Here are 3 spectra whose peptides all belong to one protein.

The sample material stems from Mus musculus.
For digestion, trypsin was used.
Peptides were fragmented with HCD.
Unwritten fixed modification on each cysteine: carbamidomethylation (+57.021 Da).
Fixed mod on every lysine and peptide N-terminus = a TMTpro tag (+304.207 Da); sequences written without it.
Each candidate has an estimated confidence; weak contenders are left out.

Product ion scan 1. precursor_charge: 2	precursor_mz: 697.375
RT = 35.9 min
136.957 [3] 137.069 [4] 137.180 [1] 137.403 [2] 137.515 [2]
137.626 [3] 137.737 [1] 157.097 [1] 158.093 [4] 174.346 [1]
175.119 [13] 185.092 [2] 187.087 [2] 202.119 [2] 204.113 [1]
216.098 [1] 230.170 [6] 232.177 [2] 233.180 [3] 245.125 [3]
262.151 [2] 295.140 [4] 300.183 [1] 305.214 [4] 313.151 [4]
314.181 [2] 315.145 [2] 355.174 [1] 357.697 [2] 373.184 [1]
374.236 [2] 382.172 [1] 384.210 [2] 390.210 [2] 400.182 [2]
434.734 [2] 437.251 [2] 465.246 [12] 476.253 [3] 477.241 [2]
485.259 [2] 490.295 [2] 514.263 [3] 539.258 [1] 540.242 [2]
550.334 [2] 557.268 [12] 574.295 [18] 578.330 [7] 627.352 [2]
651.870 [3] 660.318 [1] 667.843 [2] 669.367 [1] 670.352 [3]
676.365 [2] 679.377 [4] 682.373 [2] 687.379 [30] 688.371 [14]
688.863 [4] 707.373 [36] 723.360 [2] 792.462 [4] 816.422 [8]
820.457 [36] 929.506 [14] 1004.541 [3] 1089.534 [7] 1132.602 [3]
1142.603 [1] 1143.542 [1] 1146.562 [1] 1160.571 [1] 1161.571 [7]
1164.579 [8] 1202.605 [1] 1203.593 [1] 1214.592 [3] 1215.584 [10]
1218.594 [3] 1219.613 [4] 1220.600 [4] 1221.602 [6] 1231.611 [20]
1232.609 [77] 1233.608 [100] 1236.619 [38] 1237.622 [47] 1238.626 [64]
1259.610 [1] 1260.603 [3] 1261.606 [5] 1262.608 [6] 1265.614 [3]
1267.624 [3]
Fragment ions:
mz,ion
175.119,y1
262.151,y2
390.210,y3
477.241,y4
574.295,y5
687.379,y6
816.422,y7
929.506,y8
465.246,b1
578.330,b2
707.373,b3
820.457,b4
1004.541,b6
1132.602,b7
158.093,y1-NH3
245.125,y2-NH3
373.184,y3-NH3
557.268,y5-NH3
669.367,y6-H2O
670.352,y6-NH3
1202.605,b8-NH3
437.251,a1
550.334,a2
679.377,a3
792.462,a4
688.371,precursor-H2O++
688.863,precursor-NH3++
295.140,PSQ-H2O internal
313.151,PSQ internal
400.182,PSQS internal
305.214,whole tag
Assignment: CLELPSQSR
Confidence: 99%
Other possibilities: nothing close

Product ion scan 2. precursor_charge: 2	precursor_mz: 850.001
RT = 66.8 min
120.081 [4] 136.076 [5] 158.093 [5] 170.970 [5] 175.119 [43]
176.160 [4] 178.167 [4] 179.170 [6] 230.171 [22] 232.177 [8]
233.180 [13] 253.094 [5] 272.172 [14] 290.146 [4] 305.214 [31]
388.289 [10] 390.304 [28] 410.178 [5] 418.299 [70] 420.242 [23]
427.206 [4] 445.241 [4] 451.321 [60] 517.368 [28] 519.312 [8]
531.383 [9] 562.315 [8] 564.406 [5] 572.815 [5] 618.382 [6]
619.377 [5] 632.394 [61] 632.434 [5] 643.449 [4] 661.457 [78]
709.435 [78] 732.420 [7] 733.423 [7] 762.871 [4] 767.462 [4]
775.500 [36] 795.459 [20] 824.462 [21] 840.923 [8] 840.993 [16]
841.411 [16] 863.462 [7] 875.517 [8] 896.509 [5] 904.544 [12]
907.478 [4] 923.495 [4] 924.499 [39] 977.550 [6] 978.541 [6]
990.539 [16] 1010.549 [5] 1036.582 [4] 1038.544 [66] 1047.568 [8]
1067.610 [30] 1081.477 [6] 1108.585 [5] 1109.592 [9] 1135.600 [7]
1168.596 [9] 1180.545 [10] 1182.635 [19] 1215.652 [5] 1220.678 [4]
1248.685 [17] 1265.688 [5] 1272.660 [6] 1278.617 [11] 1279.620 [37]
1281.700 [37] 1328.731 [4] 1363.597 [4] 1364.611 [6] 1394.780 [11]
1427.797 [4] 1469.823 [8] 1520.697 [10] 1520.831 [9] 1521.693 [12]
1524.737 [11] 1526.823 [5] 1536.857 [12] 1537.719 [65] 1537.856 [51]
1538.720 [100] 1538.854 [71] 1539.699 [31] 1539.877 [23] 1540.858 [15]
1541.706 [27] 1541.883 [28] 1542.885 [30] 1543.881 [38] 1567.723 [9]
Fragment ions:
mz,ion
451.321,y1
564.406,y2
661.457,y3
775.500,y4
904.544,y5
1067.610,y6
1182.635,y7
1281.700,y8
418.299,b1
517.368,b2
632.394,b3
795.459,b4
924.499,b5
1038.544,b6
1135.600,b7
1248.685,b8
643.449,y3-H2O
390.304,a1
767.462,a4
896.509,a5
1010.549,a6
840.993,precursor-H2O++
136.076,immonium Y
305.214,whole tag
Assignment: IVDYENPLK
Confidence: 99%
Other possibilities: nothing close

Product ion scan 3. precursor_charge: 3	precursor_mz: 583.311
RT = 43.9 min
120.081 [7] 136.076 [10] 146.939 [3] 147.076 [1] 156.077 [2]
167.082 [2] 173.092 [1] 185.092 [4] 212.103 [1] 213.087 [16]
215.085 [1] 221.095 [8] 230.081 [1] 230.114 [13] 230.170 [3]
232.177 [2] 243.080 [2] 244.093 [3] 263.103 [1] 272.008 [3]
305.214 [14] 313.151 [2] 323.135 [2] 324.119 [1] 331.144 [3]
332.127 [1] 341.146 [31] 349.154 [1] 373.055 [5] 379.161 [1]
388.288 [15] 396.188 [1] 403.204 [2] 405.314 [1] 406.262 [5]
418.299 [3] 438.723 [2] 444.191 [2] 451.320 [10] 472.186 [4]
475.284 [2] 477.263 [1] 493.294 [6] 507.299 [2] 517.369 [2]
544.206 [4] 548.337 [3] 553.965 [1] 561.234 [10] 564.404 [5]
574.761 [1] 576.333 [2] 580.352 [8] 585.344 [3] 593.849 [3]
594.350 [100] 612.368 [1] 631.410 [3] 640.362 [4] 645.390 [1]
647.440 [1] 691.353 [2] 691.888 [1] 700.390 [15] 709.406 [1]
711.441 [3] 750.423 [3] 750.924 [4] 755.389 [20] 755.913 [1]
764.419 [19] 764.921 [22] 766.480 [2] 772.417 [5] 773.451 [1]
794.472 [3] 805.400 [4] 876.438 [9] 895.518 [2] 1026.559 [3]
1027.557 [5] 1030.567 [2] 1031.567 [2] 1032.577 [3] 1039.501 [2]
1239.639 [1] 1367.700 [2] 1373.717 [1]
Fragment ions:
mz,ion
221.095,y2
349.154,y3
561.234,y5
406.262,b1
493.294,b2
640.362,b3
755.389,b4
594.350,b5++
700.390,b7++
764.419,b8++
331.144,y3-H2O
332.127,y3-NH3
544.206,y5-NH3
475.284,b2-H2O
585.344,b5-H2O++
755.913,b8-NH3++
612.368,a3
185.092,PD-CO internal
213.087,PD internal
244.093,DQ internal
263.103,FD internal
341.146,PDQ internal
472.186,PDQM internal
548.337,DK internal
645.390,DKP internal
773.451,KPDQ internal
120.081,immonium F
305.214,whole tag
764.921,b8++ 13C
Assignment: TSFDKPDQMA
Confidence: 99%
Other possibilities: nothing close

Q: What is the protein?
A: Nck-associated protein 1 (Nckap1, P28660).

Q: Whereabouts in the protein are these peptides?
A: IVDYENPLK (182-190), CLELPSQSR (556-564), TSFDKPDQMA (882-891).

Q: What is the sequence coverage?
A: In residues: 28 of 1128, or 2%.